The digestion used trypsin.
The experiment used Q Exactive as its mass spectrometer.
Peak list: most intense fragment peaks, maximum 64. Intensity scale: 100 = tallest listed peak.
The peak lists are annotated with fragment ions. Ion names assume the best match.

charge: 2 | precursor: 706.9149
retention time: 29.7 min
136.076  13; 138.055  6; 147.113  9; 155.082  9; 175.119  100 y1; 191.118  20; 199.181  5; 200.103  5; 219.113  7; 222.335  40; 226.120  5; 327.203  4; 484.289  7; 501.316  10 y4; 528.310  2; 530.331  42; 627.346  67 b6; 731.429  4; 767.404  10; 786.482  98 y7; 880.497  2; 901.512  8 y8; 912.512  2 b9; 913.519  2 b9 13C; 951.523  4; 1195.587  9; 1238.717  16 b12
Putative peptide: TISIPDLATVRAR
Reliability: 85%
Other candidates: none close
PTMs: none
Molecular formula: C61H109N19O19
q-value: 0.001
Measured neutral mass: 1411.815 Da